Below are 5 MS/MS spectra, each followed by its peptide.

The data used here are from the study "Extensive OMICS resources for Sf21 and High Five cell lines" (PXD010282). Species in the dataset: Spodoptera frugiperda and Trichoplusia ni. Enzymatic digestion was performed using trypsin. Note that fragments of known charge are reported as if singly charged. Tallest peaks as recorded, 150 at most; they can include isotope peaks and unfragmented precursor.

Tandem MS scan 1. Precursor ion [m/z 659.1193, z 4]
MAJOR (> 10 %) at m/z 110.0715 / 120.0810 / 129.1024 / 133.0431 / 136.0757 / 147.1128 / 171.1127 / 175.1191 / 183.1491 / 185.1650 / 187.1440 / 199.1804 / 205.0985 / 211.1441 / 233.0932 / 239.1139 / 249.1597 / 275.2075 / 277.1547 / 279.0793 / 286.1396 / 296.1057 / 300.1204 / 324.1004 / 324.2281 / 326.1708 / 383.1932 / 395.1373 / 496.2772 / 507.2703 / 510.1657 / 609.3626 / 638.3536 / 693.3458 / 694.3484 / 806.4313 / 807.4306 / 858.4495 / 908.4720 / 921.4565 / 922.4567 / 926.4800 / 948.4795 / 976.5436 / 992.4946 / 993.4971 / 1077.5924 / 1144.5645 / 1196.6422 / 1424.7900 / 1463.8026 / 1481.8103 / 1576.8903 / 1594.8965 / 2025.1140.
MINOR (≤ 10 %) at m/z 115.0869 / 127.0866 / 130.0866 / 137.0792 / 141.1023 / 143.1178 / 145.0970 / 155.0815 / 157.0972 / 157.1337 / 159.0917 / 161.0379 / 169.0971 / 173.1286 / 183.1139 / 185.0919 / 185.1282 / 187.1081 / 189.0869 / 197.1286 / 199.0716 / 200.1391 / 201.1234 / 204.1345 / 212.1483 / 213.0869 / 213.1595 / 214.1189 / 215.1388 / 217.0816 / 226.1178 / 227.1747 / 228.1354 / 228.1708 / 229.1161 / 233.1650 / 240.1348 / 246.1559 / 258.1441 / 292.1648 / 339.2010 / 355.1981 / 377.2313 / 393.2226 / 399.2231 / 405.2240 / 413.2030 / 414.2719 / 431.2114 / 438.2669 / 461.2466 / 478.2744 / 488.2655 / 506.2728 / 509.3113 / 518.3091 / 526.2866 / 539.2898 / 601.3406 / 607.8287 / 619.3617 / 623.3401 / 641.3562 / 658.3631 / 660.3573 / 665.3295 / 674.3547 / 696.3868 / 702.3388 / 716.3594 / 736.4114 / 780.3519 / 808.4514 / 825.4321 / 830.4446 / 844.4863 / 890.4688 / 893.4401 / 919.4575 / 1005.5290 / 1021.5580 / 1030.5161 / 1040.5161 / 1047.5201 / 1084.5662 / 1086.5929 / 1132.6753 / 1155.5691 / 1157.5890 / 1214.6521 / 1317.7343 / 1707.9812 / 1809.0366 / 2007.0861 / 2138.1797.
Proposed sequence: IGDPLLSETLIGPLHTPAAVEAYKK (firm)
Formula: C121H197N29O36
Precursor mass error: +0.2 ppm
Precursor neutral mass: 2632.448 Da
Identified fragments:
- 110.07: immonium H
- 129.10: y1-H2O
- 130.09: y1-NH3
- 136.08: immonium Y
- 137.08: immonium Y isotope
- 143.12: a2
- 147.11: y1
- 171.11: b2
- 240.13: internal PAA
- 258.14: a3
- 275.21: y2
- 286.14: b3
- 324.23: internal PLL
- 326.17: internal DPL
- 339.20: internal PAAV
- 355.20: a4
- 383.19: b4
- 405.22: internal GPLH
- 431.21: internal LSET
- 438.27: y3
- 496.28: b5
- 509.31: y4
- 607.83: y11(2+)
- 609.36: b6
- 638.35: y5
- 696.39: b7
- 807.43: b8-H2O
- 808.45: y7
- 825.43: b8
- 908.47: b9-H2O
- 926.48: b9
- 976.54: y9
- 1021.56: b10-H2O
- 1077.59: y10
- 1196.64: y11-H2O
- 1214.65: y11
- 1424.79: y13
- 1463.80: y14-H2O
- 1481.81: y14
- 1576.89: y15-H2O
- 1594.90: y15
- 1707.98: y16
- 1809.04: y17
- 2007.09: y19-H2O
- 2025.11: y19
- 2138.18: y20

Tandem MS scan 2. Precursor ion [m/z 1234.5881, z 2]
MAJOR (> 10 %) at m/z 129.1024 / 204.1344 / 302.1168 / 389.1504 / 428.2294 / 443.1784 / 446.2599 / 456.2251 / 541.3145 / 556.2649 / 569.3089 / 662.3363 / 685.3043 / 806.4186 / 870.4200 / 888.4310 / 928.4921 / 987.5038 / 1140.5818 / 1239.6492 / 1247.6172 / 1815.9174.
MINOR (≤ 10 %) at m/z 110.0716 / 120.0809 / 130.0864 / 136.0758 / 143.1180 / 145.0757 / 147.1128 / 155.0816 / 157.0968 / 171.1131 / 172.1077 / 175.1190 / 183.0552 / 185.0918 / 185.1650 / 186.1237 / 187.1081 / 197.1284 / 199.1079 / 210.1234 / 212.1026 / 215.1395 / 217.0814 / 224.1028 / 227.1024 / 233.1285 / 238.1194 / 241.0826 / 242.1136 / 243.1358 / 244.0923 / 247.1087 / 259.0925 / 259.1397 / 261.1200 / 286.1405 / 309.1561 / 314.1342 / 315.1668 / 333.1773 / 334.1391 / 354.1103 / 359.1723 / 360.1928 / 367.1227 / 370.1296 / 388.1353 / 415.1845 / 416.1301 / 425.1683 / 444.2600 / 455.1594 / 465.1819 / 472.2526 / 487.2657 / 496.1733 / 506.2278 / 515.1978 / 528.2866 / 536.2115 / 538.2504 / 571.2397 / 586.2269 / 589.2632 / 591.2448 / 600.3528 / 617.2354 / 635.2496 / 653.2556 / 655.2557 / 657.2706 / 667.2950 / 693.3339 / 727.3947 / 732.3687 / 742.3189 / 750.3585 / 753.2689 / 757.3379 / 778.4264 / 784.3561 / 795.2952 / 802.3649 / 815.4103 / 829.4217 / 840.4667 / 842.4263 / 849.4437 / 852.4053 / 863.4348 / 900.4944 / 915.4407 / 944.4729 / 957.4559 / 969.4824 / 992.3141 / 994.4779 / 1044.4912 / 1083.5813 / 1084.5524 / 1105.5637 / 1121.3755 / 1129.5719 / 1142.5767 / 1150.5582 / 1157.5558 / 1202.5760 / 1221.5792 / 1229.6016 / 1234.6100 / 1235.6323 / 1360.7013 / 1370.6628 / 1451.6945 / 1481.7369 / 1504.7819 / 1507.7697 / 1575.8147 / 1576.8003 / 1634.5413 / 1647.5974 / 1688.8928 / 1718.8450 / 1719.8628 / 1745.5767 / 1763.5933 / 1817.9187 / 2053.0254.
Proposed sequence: YTSPGM(+15.99)PPNFIPYVPESELEGK (firm)
Formula: C113H166N24O36S
Precursor mass error: -0.0 ppm
Source protein: Asparagine synthetase [glutamine-hydrolyzing] (LOC118282360, A0A9R0DL61)
Organism: Spodoptera frugiperda
Precursor neutral mass: 2467.162 Da
Identified fragments:
- 120.08: immonium F
- 129.10: y1-H2O
- 130.09: y1-NH3
- 136.08: immonium Y
- 147.11: y1
- 155.08: internal PG
- 157.10: internal SP-CO
- 185.09: internal SP
- 186.12: y2-H2O
- 187.11: y2-NH3
- 197.13: internal VP
- 199.11: internal PE-CO
- 204.13: y2
- 212.10: internal PN
- 215.14: internal EL-CO
- 217.08: internal ES
- 224.10: internal SPG-H2O
- 227.10: internal PE
- 242.11: internal SPG
- 243.14: internal EL
- 247.11: b2-H2O
- 286.14: internal TSP
- 302.12: internal PGM(+15.99)
- 309.16: internal PPN
- 314.13: internal PES
- 315.17: y3-H2O
- 333.18: y3
- 334.14: b3-H2O
- 359.17: internal PNF
- 360.19: internal PYV
- 389.15: internal SPGM(+15.99)
- 443.18: internal PESE
- 446.26: y4
- 456.23: internal PPNF
- 472.25: internal PNFI
- 506.23: b5
- 556.26: internal PESEL
- 569.31: internal PPNFI
- 589.26: b6-CH4SO
- 635.25: b6-H2O
- 653.26: b6
- 662.34: y6
- 685.30: internal PESELE
- 732.37: internal PNFIPY
- 870.42: y8-H2O
- 888.43: y8
- 969.48: y9-H2O
- 987.50: y9
- 1150.56: y10
- 1157.56: b11-CH4SO
- 1229.60: y11-H2O
- 1247.62: y11
- 1360.70: y12
- 1507.77: y13
- 1815.92: y16
- 2053.03: y19-CH4SO

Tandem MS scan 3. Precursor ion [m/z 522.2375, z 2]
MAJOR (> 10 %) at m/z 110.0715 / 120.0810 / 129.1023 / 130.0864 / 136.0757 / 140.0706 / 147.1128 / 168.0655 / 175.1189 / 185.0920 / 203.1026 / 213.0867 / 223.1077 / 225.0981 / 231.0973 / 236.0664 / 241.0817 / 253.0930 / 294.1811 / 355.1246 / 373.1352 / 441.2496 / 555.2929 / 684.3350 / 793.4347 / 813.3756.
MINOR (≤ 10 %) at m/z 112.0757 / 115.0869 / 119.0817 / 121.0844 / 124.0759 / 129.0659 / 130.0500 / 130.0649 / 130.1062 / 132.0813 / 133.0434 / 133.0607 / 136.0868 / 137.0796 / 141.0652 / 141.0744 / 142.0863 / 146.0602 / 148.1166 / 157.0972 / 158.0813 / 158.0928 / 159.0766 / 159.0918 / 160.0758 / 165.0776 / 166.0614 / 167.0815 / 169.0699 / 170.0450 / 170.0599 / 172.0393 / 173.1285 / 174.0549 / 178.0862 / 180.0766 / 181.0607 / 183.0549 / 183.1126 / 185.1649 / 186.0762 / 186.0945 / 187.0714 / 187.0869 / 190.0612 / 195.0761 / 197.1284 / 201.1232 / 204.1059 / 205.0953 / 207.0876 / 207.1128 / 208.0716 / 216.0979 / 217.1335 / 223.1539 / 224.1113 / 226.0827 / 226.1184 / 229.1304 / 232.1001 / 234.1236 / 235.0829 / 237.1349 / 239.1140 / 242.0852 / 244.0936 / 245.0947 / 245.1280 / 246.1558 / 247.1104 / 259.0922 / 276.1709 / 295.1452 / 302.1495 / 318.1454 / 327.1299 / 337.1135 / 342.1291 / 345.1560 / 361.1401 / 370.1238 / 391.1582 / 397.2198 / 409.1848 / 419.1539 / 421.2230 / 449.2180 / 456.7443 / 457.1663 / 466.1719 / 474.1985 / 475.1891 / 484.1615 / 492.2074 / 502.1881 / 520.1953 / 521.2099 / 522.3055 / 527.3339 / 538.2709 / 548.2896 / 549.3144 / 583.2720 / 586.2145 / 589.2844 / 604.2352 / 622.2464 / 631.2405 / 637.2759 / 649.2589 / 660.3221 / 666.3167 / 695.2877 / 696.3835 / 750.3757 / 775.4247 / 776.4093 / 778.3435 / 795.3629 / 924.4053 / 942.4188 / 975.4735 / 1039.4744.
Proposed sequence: TEEENFFK (firm)
Formula: C47H66N10O17
Precursor mass error: -0.3 ppm
Precursor neutral mass: 1042.460 Da
Identified fragments:
- 120.08: immonium F
- 121.08: immonium F isotope
- 129.10: y1-H2O
- 130.09: y1-NH3
- 147.11: y1
- 148.12: y1 isotope
- 203.10: a2
- 204.11: a2 isotope
- 213.09: b2-H2O
- 231.10: b2
- 232.10: b2 isotope
- 276.17: y2-H2O
- 294.18: y2
- 342.13: b3-H2O
- 355.12: internal EEN-H2O
- 373.14: internal EEN
- 391.16: internal ENF
- 409.18: internal NFF
- 441.25: y3
- 538.27: y4-NH3
- 555.29: y4
- 684.34: y5
- 795.36: y6-H2O
- 813.38: y6
- 924.41: y7-H2O
- 942.42: y7

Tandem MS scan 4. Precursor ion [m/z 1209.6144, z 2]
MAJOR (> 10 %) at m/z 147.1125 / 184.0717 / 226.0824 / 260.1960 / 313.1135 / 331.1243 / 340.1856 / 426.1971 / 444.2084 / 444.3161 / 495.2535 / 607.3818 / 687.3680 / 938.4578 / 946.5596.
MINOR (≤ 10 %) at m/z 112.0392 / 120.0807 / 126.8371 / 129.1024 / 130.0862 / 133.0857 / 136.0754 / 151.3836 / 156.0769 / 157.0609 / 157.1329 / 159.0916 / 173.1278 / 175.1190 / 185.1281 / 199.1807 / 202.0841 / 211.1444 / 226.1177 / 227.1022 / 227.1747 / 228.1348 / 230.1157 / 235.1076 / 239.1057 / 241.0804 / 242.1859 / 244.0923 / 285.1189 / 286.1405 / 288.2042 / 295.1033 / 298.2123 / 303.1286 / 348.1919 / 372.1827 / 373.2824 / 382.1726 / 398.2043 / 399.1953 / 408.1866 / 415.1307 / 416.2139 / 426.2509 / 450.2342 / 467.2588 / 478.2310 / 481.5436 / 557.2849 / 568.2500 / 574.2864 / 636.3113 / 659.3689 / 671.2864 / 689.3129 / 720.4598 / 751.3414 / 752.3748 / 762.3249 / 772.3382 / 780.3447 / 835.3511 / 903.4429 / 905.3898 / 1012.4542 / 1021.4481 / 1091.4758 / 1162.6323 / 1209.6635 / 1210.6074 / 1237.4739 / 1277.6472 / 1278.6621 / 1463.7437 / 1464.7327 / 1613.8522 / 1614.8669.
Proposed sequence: (+42.01)-SNSILNGNLWDTDPELYAIIK (firm)
Formula: C109H168N26O36
Precursor mass error: +1.2 ppm
Precursor neutral mass: 2417.214 Da
Identified fragments:
- 129.10: y1-H2O
- 130.09: y1-NH3
- 136.08: immonium Y
- 147.11: y1
- 157.13: internal AI-CO
- 159.09: immonium W
- 185.13: internal AI
- 199.18: internal IL-CO
- 226.08: b2-H2O
- 227.10: internal PE
- 227.17: internal IL
- 228.13: internal LN
- 235.11: internal YA
- 242.19: y2-H2O
- 244.09: b2
- 260.20: y2
- 298.21: internal AII
- 303.13: a3
- 313.11: b3-H2O
- 331.12: b3
- 340.19: internal PEL
- 348.19: internal LYA
- 373.28: y3
- 399.20: internal LNGN
- 416.21: a4
- 426.20: b4-H2O
- 444.21: b4
- 444.32: y4
- 557.28: b5
- 574.29: internal PELYA
- 607.38: y5
- 687.37: internal PELYAI
- 720.46: y6
- 938.46: b9-NH3
- 946.56: y8
- 1162.63: y10
- 1277.65: y11
- 1463.74: y12

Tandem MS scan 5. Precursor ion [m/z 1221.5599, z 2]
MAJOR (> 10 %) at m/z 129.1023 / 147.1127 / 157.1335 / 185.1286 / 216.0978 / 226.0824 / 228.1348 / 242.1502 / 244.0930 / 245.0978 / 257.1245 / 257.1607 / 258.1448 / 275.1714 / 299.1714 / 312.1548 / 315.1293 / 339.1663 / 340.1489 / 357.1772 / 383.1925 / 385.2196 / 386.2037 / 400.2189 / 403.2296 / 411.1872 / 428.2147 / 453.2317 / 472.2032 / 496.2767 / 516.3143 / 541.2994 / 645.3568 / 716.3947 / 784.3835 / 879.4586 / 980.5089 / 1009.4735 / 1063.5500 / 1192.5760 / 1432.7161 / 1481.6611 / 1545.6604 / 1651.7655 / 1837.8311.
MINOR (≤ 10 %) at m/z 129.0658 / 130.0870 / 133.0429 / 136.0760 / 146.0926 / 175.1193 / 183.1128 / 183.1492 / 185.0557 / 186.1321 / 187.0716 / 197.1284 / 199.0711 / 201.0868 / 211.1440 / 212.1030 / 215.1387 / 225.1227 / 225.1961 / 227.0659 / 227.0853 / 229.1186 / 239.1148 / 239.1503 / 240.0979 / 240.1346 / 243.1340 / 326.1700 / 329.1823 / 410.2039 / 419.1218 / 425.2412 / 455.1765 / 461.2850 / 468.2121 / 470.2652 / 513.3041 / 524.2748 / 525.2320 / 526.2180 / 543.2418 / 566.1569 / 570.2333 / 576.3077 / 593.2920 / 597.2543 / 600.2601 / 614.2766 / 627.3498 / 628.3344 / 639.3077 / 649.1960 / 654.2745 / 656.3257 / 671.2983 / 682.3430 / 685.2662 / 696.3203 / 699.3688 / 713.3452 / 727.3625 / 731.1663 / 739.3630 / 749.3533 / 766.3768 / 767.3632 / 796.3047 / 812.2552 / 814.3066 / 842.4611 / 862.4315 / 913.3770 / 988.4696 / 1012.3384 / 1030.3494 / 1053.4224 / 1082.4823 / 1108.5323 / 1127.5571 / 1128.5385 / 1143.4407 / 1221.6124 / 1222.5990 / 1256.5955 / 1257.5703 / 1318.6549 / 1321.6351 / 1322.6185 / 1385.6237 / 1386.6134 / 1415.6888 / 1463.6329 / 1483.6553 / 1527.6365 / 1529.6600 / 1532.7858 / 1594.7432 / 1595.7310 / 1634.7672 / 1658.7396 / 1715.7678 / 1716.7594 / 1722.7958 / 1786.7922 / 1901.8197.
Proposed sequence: ALNEIDAGIC(+57.02)EEM(+15.99)TYAEIQQK (firm)
Formula: C102H164N26O39S2
Precursor mass error: -1.6 ppm
Precursor neutral mass: 2441.105 Da
Identified fragments:
- 129.07: internal AG
- 129.10: y1-H2O
- 130.09: y1-NH3
- 133.04: immonium C(cam)
- 136.08: immonium Y
- 147.11: y1
- 157.13: a2
- 185.13: b2
- 186.13: b2 isotope
- 187.07: internal DA
- 201.09: internal AE
- 215.14: internal EI-CO
- 216.10: internal NE-CO
- 225.12: internal EI-H2O
- 226.08: internal NE-H2O
- 227.09: internal NE-H2O isotope
- 228.13: internal LN
- 229.12: internal ID
- 242.15: internal IQ
- 243.13: internal EI
- 244.09: internal NE
- 245.10: internal NE isotope
- 257.12: internal QQ
- 257.16: y2-H2O
- 258.14: y2-NH3
- 275.17: y2
- 299.17: b3
- 339.17: internal LNE-H2O
- 357.18: internal LNE
- 385.22: y3-H2O
- 386.20: y3-NH3
- 400.22: a4
- 403.23: y3
- 410.20: b4-H2O
- 411.19: b4-NH3
- 419.12: internal C(+57.02)EE
- 428.21: b4
- 472.20: internal NEID
- 513.30: a5
- 516.31: y4
- 524.27: b5-NH3
- 541.30: b5
- 566.16: internal C(+57.02)EEM(+15.99)
- 627.35: y5-H2O
- 628.33: y5-NH3
- 645.36: y5
- 656.33: b6
- 699.37: y6-NH3
- 716.39: y6
- 727.36: b7
- 766.38: b8-H2O
- 767.36: b8-NH3
- 784.38: b8
- 862.43: y7-NH3
- 879.46: y7
- 980.51: y8
- 1063.55: y9-CH4SO
- 1321.64: y11-CH4SO
- 1385.62: y11
- 1481.66: y12-CH4SO
- 1527.64: y12-H2O
- 1545.66: y12
- 1594.74: y13-CH4SO
- 1651.77: y14-CH4SO
- 1658.74: y13
- 1715.77: y14
- 1716.76: y14 isotope
- 1722.80: y15-CH4SO
- 1786.79: y15
- 1837.83: y16-CH4SO
- 1901.82: y16